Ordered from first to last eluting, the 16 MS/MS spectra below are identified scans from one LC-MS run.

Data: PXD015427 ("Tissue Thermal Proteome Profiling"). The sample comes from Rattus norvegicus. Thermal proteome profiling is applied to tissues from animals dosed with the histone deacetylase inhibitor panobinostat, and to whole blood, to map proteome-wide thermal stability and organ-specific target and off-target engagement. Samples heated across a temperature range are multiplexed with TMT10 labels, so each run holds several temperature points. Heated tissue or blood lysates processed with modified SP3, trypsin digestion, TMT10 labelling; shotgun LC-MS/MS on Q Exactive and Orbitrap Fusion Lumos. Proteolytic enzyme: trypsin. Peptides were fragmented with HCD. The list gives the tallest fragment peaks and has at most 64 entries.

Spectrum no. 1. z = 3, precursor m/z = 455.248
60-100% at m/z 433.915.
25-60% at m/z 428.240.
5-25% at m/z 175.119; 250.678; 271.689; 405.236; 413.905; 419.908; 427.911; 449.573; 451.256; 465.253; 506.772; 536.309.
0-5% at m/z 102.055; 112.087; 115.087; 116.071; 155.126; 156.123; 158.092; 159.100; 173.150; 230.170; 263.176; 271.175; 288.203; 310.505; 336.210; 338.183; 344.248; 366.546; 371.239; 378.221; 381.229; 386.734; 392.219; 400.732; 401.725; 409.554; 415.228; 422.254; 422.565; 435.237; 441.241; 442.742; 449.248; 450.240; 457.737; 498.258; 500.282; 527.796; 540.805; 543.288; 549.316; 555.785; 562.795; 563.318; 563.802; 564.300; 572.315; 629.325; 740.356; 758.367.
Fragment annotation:
immonium E: 102.06
immonium R-NH3: 112.09
y1-NH3: 158.09
y1: 175.12
whole tag: 230.17
b2-NH3++: 263.18
y2-NH3: 271.18
b2++: 271.69
y2: 288.20
b3++: 336.21
y3-CH4SO: 371.24
b4-NH3++: 392.22
b4++: 400.73
p-CH4SO+++: 433.92
y3: 435.24
p-H2O+++: 449.25
p-NH3+++: 449.57
b5++: 465.25
y4-CH4SO: 500.28
y5-CH4SO: 629.33
y6-CH4SO: 758.37
Leading candidate: [TMT6plex]-RREEEM[Oxidation]IR (highly likely, 90%)
Backbone bonds with an ion: 6 of 7

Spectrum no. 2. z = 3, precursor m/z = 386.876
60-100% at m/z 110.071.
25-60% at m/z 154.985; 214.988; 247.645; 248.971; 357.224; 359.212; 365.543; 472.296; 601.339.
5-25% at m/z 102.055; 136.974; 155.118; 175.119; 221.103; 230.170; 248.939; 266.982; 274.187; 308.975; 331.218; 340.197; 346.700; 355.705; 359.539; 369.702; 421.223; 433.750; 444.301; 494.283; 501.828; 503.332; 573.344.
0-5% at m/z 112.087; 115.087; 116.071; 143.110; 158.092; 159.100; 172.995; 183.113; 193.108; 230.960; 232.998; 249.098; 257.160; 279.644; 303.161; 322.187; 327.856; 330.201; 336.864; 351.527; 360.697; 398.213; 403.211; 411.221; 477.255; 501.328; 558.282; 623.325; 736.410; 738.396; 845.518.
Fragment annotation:
immonium E: 102.06
immonium H: 110.07
immonium R-NH3: 112.09
y1-NH3: 158.09
y1: 175.12
whole tag: 230.17
y4-CH4SO++: 247.65
y2-NH3: 257.16
y2: 274.19
y4++: 279.64
a1: 331.22
y3-CH4SO: 357.22
b1: 359.21
b4-H2O++: 360.70
p-CH4SO+++: 365.54
b4++: 369.70
y3-H2O: 403.21
y3: 421.22
a2: 444.30
b2: 472.30
y4-CH4SO: 494.28
y4: 558.28
a3: 573.34
b3: 601.34
y5-CH4SO: 623.33
y6-CH4SO: 736.41
b4: 738.40
Leading candidate: [TMT6plex]-ELEHM[Oxidation]VR (almost certain, 99%)
Backbone bonds with an ion: 6 of 6

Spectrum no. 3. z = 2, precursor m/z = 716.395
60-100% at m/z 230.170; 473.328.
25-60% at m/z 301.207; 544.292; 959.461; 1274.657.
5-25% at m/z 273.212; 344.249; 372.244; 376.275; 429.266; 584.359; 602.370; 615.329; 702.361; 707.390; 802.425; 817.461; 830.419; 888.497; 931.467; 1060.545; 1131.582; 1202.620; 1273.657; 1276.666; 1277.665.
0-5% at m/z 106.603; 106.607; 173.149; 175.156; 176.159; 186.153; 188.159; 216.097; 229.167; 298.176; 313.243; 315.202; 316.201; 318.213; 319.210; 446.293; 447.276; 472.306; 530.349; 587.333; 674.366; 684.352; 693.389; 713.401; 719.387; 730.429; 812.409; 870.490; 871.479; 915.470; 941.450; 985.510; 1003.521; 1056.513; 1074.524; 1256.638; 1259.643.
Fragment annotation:
int(SQ): 216.10
whole tag: 230.17
a1: 273.21
b1: 301.21
a2: 344.25
b2: 372.24
y1: 376.28
b3: 429.27
y2: 473.33
b4: 544.29
y3-H2O: 584.36
a5: 587.33
y3: 602.37
b5: 615.33
a6: 674.37
b6-H2O: 684.35
b6: 702.36
p-H2O++: 707.39
y4-NH3: 713.40
y4: 730.43
a7: 802.43
b7-H2O: 812.41
y5: 817.46
b7: 830.42
y6-H2O: 870.49
y6-NH3: 871.48
y6: 888.50
a8: 931.47
b8-H2O: 941.45
b8: 959.46
y7-H2O: 985.51
y7: 1003.52
b9: 1056.51
y8: 1060.55
y9: 1131.58
Leading candidate: [TMT6plex]-AAGDASQEPK[TMT6plex] (almost certain, 99%)
Backbone bonds with an ion: 9 of 9

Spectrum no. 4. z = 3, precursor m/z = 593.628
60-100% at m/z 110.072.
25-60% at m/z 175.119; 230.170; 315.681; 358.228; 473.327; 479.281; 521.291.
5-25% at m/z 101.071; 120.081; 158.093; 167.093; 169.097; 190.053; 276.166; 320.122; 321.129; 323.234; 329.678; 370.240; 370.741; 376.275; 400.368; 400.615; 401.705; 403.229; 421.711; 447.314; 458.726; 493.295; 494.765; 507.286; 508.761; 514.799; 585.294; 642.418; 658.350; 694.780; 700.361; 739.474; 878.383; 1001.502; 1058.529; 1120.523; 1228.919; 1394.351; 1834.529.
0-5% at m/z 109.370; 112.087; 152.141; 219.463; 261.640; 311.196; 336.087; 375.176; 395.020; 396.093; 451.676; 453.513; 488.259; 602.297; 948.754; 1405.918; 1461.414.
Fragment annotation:
immonium Q: 101.07
immonium H: 110.07
immonium R-NH3: 112.09
y1-NH3: 158.09
y1: 175.12
whole tag: 230.17
b3++: 329.68
b1: 358.23
b5++: 401.71
y3: 403.23
b7++: 458.73
a2: 493.30
b2: 521.29
b3: 658.35
y6-CH4SO: 700.36
Leading candidate: [TMT6plex]-QYHGSGGVVM[Oxidation]DVER (almost certain, 99%)
Backbone bonds with an ion: 7 of 13

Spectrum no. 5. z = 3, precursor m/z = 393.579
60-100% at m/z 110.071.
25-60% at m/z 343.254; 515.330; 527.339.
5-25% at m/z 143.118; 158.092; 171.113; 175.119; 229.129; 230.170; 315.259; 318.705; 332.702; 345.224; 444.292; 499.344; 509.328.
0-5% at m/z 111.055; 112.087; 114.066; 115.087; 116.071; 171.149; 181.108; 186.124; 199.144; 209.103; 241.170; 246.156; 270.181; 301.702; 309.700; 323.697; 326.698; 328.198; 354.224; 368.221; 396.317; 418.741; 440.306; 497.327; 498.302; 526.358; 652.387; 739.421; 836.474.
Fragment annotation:
immonium H: 110.07
immonium R-NH3: 112.09
int(AV-CO): 143.12
y1-NH3: 158.09
int(AV): 171.11
int(VV-CO): 171.15
y1: 175.12
int(HA-CO): 181.11
int(VV): 199.14
int(HA): 209.10
y2-NH3: 229.13
whole tag: 230.17
y2: 246.16
int(AVV): 270.18
a1: 315.26
b4-H2O++: 323.70
y6++: 326.70
y3-NH3: 328.20
b4++: 332.70
b1: 343.25
y3: 345.22
b5++: 368.22
y8++: 418.74
b2: 440.31
y4: 444.29
y5-NH3: 498.30
a3: 499.34
b3-H2O: 509.33
y5: 515.33
b3: 527.34
y6: 652.39
y7: 739.42
y8: 836.47
Leading candidate: [TMT6plex]-IPSHAVVAR (almost certain, 99%)
Backbone bonds with an ion: 8 of 8

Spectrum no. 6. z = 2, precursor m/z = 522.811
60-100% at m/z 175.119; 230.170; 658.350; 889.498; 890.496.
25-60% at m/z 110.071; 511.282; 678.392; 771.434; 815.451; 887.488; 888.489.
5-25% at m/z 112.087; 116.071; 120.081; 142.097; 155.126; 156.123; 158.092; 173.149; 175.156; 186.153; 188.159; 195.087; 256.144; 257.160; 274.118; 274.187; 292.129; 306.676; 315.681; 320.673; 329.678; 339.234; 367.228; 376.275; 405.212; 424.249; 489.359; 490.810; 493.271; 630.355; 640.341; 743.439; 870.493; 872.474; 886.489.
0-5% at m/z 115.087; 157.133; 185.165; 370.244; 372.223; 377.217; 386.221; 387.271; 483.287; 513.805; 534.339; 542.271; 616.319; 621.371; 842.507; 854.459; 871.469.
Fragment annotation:
immonium H: 110.07
immonium R-NH3: 112.09
immonium F: 120.08
y1-NH3: 158.09
y1: 175.12
whole tag: 230.17
y2-NH3: 257.16
int(GSF-H2O): 274.12
y2: 274.19
int(GSF): 292.13
b4-H2O++: 320.67
b4++: 329.68
a1: 339.23
b1: 367.23
y3-NH3: 370.24
b5-H2O++: 377.22
b5++: 386.22
y3: 387.27
int(GSFL): 405.21
b2: 424.25
a3: 483.29
b3-H2O: 493.27
b3: 511.28
p-H2O++: 513.81
y4: 534.34
y5: 621.37
a4: 630.36
b4-H2O: 640.34
b4: 658.35
y6: 678.39
a5: 743.44
b5: 771.43
Leading candidate: [TMT6plex]-HGSFLVR (almost certain, 99%)
Backbone bonds with an ion: 6 of 6

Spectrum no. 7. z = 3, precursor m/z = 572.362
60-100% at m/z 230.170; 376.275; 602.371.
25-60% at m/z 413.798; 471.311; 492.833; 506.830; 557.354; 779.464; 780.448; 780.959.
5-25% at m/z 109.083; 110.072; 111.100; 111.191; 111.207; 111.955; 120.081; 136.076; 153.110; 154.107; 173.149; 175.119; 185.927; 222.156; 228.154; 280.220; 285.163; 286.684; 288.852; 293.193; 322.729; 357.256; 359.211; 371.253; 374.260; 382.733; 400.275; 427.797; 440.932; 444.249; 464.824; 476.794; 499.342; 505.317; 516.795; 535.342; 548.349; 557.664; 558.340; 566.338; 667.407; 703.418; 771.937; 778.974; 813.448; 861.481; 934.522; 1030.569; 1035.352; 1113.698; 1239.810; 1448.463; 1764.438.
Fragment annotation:
whole tag: 230.17
b2++: 322.73
b3++: 371.25
y1: 376.28
b4++: 427.80
b5++: 471.31
y2: 505.32
b6++: 506.83
b7-H2O++: 548.35
b7++: 557.35
y3: 602.37
y4: 703.42
y6: 861.48
b7: 1113.70
Leading candidate: [TMT6plex]-K[TMT6plex]GPISATPEK[TMT6plex] (almost certain, 99%)
Backbone bonds with an ion: 8 of 9

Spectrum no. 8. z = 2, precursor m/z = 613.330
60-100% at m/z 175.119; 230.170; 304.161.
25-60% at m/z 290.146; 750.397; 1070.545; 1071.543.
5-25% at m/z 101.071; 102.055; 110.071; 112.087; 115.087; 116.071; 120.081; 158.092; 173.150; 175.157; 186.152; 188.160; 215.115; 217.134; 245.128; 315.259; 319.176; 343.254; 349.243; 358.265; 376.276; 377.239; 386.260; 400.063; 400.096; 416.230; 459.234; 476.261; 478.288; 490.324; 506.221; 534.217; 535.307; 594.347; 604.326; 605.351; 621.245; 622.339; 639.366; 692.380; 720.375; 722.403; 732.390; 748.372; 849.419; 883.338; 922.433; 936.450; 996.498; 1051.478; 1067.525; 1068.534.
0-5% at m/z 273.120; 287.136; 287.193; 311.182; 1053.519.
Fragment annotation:
immonium Q: 101.07
immonium R-NH3: 112.09
immonium F: 120.08
y1-NH3: 158.09
y1: 175.12
y2-NH3: 215.12
whole tag: 230.17
int(GSQ): 273.12
a1: 349.24
b1: 377.24
y4-NH3: 459.23
y4: 476.26
b2: 478.29
b3: 535.31
a4: 594.35
y5: 604.33
b4: 622.34
a5: 722.40
b5-H2O: 732.39
y7: 748.37
b5: 750.40
y8: 849.42
Leading candidate: [TMT6plex]-FTGSQPFGR (almost certain, 99%)
Backbone bonds with an ion: 6 of 8

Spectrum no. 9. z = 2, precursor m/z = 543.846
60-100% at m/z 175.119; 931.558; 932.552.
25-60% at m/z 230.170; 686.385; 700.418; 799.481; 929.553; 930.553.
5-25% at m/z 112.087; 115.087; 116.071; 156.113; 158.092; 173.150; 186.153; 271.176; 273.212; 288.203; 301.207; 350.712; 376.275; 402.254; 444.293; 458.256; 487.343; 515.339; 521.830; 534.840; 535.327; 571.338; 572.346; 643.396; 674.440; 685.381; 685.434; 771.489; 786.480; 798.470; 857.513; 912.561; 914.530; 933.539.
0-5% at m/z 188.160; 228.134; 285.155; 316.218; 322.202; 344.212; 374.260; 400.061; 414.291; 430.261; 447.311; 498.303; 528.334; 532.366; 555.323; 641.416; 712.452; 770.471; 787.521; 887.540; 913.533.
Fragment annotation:
immonium R-NH3: 112.09
y1-NH3: 158.09
y1: 175.12
whole tag: 230.17
y2-NH3: 271.18
a1: 273.21
int(QGV): 285.16
y2: 288.20
b1: 301.21
a2: 374.26
b2: 402.25
y4: 444.29
a3: 487.34
b3: 515.34
p-H2O++: 534.84
p-NH3++: 535.33
y5-NH3: 555.32
y5: 572.35
b4: 643.40
y6: 685.43
b5: 700.42
a6: 771.49
y7: 786.48
b6: 799.48
Leading candidate: [TMT6plex]-ATIQGVLR (almost certain, 99%)
Backbone bonds with an ion: 7 of 7

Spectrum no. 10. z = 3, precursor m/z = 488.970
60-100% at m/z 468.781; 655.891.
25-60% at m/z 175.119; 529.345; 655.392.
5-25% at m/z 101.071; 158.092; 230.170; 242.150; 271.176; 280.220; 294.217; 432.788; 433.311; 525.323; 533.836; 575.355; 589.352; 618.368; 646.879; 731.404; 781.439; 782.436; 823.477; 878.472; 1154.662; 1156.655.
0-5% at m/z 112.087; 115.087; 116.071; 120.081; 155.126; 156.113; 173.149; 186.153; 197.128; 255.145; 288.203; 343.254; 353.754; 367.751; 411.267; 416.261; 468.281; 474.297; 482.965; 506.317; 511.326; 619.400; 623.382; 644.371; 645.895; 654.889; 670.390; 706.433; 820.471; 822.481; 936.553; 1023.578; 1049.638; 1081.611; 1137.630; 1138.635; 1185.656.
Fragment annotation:
immonium Q: 101.07
immonium R-NH3: 112.09
immonium F: 120.08
y1-NH3: 158.09
y1: 175.12
whole tag: 230.17
int(IQ): 242.15
y2-NH3: 271.18
y2: 288.20
b1++: 294.22
b2++: 367.75
b3++: 411.27
y3: 416.26
b4++: 468.78
p-H2O+++: 482.97
b5++: 525.32
y4: 529.35
b6++: 589.35
y5: 644.37
b7++: 645.90
y6: 731.40
y7: 878.47
b4: 936.55
b5: 1049.64
Leading candidate: [TMT6plex]-K[TMT6plex]FSDIQIR (almost certain, 99%)
Backbone bonds with an ion: 7 of 7

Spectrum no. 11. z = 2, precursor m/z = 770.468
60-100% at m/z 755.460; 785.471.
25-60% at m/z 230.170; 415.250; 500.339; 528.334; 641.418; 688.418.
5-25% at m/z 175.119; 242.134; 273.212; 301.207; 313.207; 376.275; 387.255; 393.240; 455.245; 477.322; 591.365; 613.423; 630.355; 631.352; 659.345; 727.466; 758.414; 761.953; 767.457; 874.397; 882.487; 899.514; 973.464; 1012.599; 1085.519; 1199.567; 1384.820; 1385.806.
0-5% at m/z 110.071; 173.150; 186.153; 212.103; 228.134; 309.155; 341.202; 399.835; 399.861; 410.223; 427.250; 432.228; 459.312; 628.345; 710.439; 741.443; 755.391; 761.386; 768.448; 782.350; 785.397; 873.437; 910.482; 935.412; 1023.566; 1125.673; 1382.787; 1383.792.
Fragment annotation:
int(NP): 212.10
int(NL): 228.13
whole tag: 230.17
a1: 273.21
b1: 301.21
int(NPP): 309.16
y1: 376.28
a2: 387.26
y5++: 393.24
b2: 415.25
y2-H2O: 459.31
y2: 477.32
a3: 500.34
b3: 528.33
y3: 591.37
a4: 613.42
b4: 641.42
y4: 688.42
a5: 727.47
b5: 755.46
p-NH3++: 761.95
y5-H2O: 767.46
y5-NH3: 768.45
y5: 785.47
y6-NH3: 882.49
y6: 899.51
y7: 1012.60
y8: 1125.67
Leading candidate: [TMT6plex]-ANLLNPPNTK[TMT6plex] (almost certain, 99%)
Backbone bonds with an ion: 9 of 9

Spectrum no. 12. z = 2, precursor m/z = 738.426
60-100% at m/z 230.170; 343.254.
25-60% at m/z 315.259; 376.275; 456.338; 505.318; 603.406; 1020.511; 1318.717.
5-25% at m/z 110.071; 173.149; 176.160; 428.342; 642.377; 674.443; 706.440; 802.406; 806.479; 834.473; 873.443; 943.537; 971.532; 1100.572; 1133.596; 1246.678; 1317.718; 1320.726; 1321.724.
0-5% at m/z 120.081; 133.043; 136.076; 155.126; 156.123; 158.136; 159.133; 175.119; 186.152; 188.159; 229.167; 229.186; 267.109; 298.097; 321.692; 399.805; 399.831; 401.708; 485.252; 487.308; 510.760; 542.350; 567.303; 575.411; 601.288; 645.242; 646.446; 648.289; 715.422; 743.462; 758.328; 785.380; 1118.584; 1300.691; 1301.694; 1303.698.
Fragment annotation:
immonium H: 110.07
immonium F: 120.08
immonium C(cam): 133.04
whole tag: 230.17
int(HE): 267.11
int(C[Carbamidomethyl]H): 298.10
a1: 315.26
b1: 343.25
y1: 376.28
y4++: 401.71
a2: 428.34
b2: 456.34
y2-H2O: 487.31
y2: 505.32
y6++: 510.76
y7++: 567.30
a3: 575.41
b3: 603.41
y3: 642.38
a4: 646.45
b4: 674.44
y4-NH3: 785.38
y4: 802.41
a5: 806.48
b5: 834.47
y5: 873.44
a6: 943.54
b6: 971.53
y6: 1020.51
b7: 1100.57
y7: 1133.60
Leading candidate: [TMT6plex]-LIFAC[Carbamidomethyl]HEK[TMT6plex] (almost certain, 99%)
Backbone bonds with an ion: 7 of 7

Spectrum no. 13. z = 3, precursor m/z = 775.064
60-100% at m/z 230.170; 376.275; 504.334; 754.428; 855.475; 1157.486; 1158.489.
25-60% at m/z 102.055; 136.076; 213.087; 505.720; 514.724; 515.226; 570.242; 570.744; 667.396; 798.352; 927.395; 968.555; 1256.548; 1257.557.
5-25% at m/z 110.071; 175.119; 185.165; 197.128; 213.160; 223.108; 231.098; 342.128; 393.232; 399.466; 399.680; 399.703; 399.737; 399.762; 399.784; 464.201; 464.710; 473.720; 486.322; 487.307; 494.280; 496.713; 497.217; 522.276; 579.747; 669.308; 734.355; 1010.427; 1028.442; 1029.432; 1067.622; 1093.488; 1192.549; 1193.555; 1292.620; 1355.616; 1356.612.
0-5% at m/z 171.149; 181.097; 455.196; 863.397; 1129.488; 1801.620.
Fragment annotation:
immonium E: 102.06
immonium Y: 136.08
int(VI-CO): 185.17
int(ET-H2O): 213.09
int(VI): 213.16
whole tag: 230.17
int(ET): 231.10
y1: 376.28
b1: 393.23
y2-H2O: 486.32
y2-NH3: 487.31
a2: 494.28
y2: 504.33
b2: 522.28
y3: 667.40
b3: 669.31
b4-CH4SO: 734.36
y4: 754.43
b4: 798.35
y5: 855.48
b5-CH4SO: 863.40
b5: 927.40
y6: 968.56
b6-H2O: 1010.43
b6: 1028.44
y7: 1067.62
b7-CH4SO: 1093.49
a7: 1129.49
b7: 1157.49
b7 13C: 1158.49
b8-CH4SO: 1192.55
b8-CH4SO 13C: 1193.56
b8: 1256.55
b8 13C: 1257.56
b9: 1355.62
b9 13C: 1356.61
Leading candidate: [TMT6plex]-YEM[Oxidation]EETEVVITSYQK[TMT6plex] (almost certain, 99%)
Backbone bonds with an ion: 14 of 14

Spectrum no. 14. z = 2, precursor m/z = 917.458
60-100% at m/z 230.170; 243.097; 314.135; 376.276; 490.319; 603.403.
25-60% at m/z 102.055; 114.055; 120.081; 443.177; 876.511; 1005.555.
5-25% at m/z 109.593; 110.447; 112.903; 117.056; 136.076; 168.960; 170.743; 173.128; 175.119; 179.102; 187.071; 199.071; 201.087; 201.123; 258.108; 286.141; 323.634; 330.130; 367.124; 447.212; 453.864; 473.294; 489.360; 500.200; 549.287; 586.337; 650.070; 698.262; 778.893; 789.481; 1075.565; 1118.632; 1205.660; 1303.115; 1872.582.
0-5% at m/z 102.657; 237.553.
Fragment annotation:
immonium E: 102.06
b1: 114.06
int(SL-CO): 173.13
int(EG): 187.07
int(EA): 201.09
int(SL): 201.12
whole tag: 230.17
b2: 243.10
int(AEG): 258.11
a3: 286.14
b3: 314.14
int(EAE): 330.13
y1: 376.28
b4: 443.18
y2-NH3: 473.29
y2: 490.32
b5: 500.20
y3: 603.40
b7-H2O: 698.26
y4: 789.48
y5: 876.51
y6: 1005.56
y7: 1118.63
Leading candidate: [Acetyl]-AEAEGESLESWLNK[TMT6plex] (almost certain, 99%)
Backbone bonds with an ion: 12 of 13

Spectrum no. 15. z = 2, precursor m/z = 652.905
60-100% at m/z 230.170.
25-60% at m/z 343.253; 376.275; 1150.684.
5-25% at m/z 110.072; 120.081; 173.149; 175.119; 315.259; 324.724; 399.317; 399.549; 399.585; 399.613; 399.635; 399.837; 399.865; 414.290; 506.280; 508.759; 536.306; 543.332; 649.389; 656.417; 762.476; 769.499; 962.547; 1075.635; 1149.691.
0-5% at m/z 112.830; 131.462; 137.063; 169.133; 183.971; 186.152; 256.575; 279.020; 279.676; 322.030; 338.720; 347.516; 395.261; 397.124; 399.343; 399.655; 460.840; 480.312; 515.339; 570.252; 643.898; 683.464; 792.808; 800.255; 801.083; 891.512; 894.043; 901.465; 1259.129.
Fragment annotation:
whole tag: 230.17
a1: 315.26
b1: 343.25
y1: 376.28
b2: 414.29
a3: 515.34
y2: 536.31
b3: 543.33
p-H2O++: 643.90
y3: 649.39
b4: 656.42
y4: 762.48
b5: 769.50
y5: 891.51
y6: 962.55
Leading candidate: [TMT6plex]-IAELLC[Carbamidomethyl]K[TMT6plex] (almost certain, 99%)
Backbone bonds with an ion: 6 of 6

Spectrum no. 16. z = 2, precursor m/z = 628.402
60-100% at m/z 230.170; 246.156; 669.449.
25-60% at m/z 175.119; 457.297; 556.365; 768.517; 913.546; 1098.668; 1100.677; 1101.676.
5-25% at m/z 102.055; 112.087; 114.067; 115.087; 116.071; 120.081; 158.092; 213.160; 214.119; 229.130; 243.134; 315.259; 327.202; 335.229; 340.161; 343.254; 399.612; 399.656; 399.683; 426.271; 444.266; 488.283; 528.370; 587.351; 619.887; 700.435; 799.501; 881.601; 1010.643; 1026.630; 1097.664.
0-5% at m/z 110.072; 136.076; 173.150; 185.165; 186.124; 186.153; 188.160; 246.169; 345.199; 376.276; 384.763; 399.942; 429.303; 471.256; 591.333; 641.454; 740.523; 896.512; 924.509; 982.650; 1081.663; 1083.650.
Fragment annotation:
immonium E: 102.06
immonium R-NH3: 112.09
y1-NH3: 158.09
y1: 175.12
int(VL-CO): 185.17
int(NV-CO): 186.12
int(VL): 213.16
int(NV): 214.12
y2-NH3: 229.13
whole tag: 230.17
int(LE): 243.13
y2: 246.16
a1: 315.26
int(NVL): 327.20
b1: 343.25
int(NVLV): 426.27
a2: 429.30
b2: 457.30
y4-NH3: 471.26
y4: 488.28
a3: 528.37
b3: 556.37
y5: 587.35
p-NH3++: 619.89
a4: 641.45
b4: 669.45
y6: 700.44
a5: 740.52
b5: 768.52
y7: 799.50
b6: 881.60
y8-NH3: 896.51
y8: 913.55
a7: 982.65
b7: 1010.64
Leading candidate: [TMT6plex]-INVLVLEAR (almost certain, 99%)
Backbone bonds with an ion: 8 of 8